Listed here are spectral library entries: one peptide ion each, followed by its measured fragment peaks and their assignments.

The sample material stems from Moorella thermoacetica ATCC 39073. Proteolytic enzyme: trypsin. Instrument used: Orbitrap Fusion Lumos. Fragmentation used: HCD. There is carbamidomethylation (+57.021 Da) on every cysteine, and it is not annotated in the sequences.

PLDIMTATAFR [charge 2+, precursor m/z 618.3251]
<pre>
* 110.071 ... 3
* 113.942 ... 3
* 120.081 ... 5 = F immonium
* 129.103 ... 4
* 136.076 ... 60
* 147.113 ... 3
* 158.092 ... 3 = y1-NH3
* 175.119 ... 17 = y1
* 178.251 ... 10
* 183.149 ... 56 = a2
* 190.123 ... 2
* 199.180 ... 4
* 201.124 ... 4 = int. LD-CO
* 211.144 ... 18 = b2
* 227.175 ... 3
* 229.117 ... 3 = int. LD
* 235.144 ... 65
* 246.157 ... 4
* 263.139 ... 15
* 284.198 ... 3
* 298.213 ... 3
* 305.161 ... 3 = y2-NH3
* 326.171 ... 68 = b3
* 330.129 ... 10
* 342.208 ... 3
* 359.241 ... 5
* 369.249 ... 4
* 378.166 ... 5
* 393.226 ... 3 = y3
* 411.260 ... 14 = a4
* 429.199 ... 5
* 439.255 ... 13 = b4
* 457.213 ... 3
* 472.326 ... 6
* 477.250 ... 2 = y4-NH3
* 493.193 ... 8
* 494.279 ... 8
* 500.233 ... 4
* 543.362 ... 16
* 565.313 ... 14 = y5
* 593.267 ... 2
* 622.333 ... 3
* 642.430 ... 27
* 643.433 ... 33
* 648.357 ... 3
* 666.358 ... 45 = y6
* 741.501 ... 9
* 742.501 ... 16
* 754.486 ... 9
* 797.398 ... 69 = y7
* 856.524 ... 7
* 857.530 ... 17
* 858.522 ... 5
* 910.483 ... 36 = y8
* 954.544 ... 3
* 971.553 ... 30
* 972.555 ... 97
* 981.490 ... 2
* 985.566 ... 4
* 1007.500 ... 4 = y9-H2O
* 1009.644 ... 3
* 1025.509 ... 100 = y9
* 1071.630 ... 9
* 1138.593 ... 34 = y10
</pre>
How sure: 0.99

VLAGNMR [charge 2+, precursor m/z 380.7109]
<pre>
* 120.081 ... 6
* 129.066 ... 3 = int. AG
* 129.103 ... 19
* 130.087 ... 10
* 136.076 ... 3
* 143.118 ... 3
* 147.113 ... 13
* 155.082 ... 3
* 156.077 ... 9
* 157.134 ... 4 = int. LA-CO
* 158.091 ... 6 = y1-NH3
* 173.128 ... 2
* 175.119 ... 22 = y1
* 176.082 ... 2
* 178.245 ... 2
* 180.102 ... 12
* 183.113 ... 2
* 185.130 ... 3 = int. LA
* 185.165 ... 44 = a2
* 189.101 ... 4
* 197.129 ... 3
* 198.087 ... 3
* 201.124 ... 4
* 203.121 ... 5
* 213.160 ... 9 = b2
* 221.104 ... 10
* 226.082 ... 4
* 226.119 ... 3
* 230.114 ... 3
* 232.139 ... 3
* 243.109 ... 8 = int. AGN
* 244.092 ... 3
* 249.098 ... 18
* 250.079 ... 2
* 262.140 ... 12
* 267.109 ... 14
* 272.134 ... 2
* 272.172 ... 2
* 289.133 ... 6 = y2-NH3
* 294.152 ... 3
* 298.151 ... 5
* 306.120 ... 9
* 306.159 ... 3 = y2
* 323.132 ... 5
* 324.130 ... 10
* 372.188 ... 8
* 373.172 ... 13
* 377.194 ... 7
* 390.200 ... 4
* 403.176 ... 4 = y3-NH3
* 405.188 ... 3
* 409.183 ... 6
* 423.197 ... 3
* 477.223 ... 19 = y4
* 491.247 ... 12
* 499.300 ... 12
* 503.188 ... 3
* 514.205 ... 3
* 520.215 ... 11
* 531.230 ... 4 = y5-NH3
* 531.294 ... 4
* 538.226 ... 8
* 548.262 ... 100 = y5
* 661.346 ... 27 = y6
</pre>
How sure: 0.98